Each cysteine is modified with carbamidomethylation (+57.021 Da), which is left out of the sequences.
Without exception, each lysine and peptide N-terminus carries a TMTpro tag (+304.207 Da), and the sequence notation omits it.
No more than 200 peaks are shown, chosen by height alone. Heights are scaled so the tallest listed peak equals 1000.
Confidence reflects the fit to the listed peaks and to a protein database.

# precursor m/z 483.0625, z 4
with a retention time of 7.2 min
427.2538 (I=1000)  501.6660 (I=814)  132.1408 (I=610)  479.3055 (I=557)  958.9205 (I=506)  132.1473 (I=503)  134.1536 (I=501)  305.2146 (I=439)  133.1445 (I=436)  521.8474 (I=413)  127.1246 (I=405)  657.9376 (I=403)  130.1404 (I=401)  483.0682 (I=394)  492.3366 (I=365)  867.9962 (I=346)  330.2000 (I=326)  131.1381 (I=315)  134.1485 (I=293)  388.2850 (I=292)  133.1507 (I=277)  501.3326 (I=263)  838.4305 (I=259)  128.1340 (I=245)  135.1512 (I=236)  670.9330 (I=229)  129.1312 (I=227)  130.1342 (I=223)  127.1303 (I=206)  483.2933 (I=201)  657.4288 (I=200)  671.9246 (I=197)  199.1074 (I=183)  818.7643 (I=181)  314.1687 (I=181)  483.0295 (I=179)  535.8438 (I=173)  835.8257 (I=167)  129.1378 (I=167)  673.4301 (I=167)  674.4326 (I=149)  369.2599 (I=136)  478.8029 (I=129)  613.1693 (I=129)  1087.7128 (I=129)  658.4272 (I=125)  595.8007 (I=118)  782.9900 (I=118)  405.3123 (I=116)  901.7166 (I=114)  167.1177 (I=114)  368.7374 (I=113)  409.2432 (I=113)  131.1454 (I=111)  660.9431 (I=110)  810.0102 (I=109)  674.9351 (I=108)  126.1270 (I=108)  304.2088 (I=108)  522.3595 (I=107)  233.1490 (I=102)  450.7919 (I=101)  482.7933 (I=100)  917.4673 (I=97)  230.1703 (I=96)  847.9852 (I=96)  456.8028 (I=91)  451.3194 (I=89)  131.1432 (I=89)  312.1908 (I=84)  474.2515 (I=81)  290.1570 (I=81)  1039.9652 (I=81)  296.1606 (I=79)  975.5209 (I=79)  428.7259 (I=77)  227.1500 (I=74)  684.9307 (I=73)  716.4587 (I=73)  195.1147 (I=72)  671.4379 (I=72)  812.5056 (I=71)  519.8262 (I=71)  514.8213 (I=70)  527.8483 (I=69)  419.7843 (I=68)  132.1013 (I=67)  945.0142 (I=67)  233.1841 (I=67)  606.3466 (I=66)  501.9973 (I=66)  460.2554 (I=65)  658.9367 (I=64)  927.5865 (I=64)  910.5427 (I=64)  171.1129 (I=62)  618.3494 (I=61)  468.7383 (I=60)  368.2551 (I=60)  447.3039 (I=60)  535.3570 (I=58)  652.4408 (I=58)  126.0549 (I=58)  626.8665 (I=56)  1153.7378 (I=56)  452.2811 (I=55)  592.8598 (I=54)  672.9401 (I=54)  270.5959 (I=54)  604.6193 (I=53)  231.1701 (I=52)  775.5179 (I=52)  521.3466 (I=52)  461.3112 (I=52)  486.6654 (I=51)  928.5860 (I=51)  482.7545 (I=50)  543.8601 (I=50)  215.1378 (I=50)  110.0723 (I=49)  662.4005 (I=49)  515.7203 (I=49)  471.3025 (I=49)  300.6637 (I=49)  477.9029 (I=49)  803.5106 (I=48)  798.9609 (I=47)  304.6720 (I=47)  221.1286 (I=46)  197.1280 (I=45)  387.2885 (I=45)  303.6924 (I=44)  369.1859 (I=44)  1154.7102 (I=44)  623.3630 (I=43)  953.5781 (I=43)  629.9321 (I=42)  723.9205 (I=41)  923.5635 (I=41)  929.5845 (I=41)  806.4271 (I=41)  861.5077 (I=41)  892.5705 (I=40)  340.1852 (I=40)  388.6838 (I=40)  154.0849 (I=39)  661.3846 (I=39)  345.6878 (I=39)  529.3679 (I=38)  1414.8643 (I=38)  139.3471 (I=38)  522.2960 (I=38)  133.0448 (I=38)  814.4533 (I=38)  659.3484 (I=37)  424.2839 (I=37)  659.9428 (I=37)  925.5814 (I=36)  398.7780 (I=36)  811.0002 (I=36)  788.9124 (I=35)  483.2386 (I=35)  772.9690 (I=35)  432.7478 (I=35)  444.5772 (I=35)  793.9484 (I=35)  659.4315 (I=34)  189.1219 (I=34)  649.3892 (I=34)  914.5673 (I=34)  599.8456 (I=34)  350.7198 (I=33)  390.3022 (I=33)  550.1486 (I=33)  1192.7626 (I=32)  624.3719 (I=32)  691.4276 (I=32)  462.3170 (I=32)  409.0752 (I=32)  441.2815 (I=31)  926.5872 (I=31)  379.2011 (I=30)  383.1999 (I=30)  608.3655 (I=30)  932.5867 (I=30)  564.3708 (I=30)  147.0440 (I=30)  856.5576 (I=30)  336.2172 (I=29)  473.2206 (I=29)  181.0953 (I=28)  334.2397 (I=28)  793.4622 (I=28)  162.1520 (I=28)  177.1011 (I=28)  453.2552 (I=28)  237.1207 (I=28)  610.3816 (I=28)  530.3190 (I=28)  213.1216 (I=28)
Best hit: KYGLKPPTL
Confidence: almost certain, 99%
Other candidates: -
Precursor error: -3.7 ppm
Share of listed intensity explained: 42%
Backbone bonds with an ion: 7 of 8
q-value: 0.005
Protein: Mitochondrial import receptor subunit TOM70 (TOMM70, O94826)
Position in protein: 600-608
Organism: Homo sapiens
Residues the ladder does not order: T8-L9
Peak assignments: 233.1490 is y2, 330.2000 is y3, 427.2538 is y4, 369.2599 is b1^2, 450.7919 is b2^2, 479.3055 is b3^2, 535.8438 is b4^2, 501.6660 is b5^3, 215.1378 is y2-H2O, 312.1908 is y3-H2O, 409.2432 is y4-H2O, 478.8029 is parent-NH3^4, 296.1606 is PPT internal, 305.2146 is intact tag, 126.1270 is tag reporter, 127.1246 is tag reporter, 127.1303 is tag reporter, 128.1340 is tag reporter, 129.1312 is tag reporter, 129.1378 is tag reporter, 130.1342 is tag reporter, 130.1404 is tag reporter, 131.1381 is tag reporter, 131.1432 is tag reporter, 131.1454 is tag reporter, 132.1408 is tag reporter, 132.1473 is tag reporter, 133.1445 is tag reporter, 133.1507 is tag reporter, 134.1485 is tag reporter, 134.1536 is tag reporter, 135.1512 is tag reporter, 501.9973 is b5^3 iso1

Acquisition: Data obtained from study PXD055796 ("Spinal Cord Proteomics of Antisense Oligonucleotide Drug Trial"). Species sampled: Homo sapiens. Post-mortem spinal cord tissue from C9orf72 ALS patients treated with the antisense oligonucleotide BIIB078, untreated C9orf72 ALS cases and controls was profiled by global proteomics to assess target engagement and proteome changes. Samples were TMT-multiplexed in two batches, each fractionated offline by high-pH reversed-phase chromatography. Sample details: run type: fraction series; material: spinal cord tissue; extract: high-pH reversed-phase peptide fraction; fraction: 49. Proteolysis: trypsin. Mass spectrometer: Orbitrap Astral. Fragmentation method: HCD.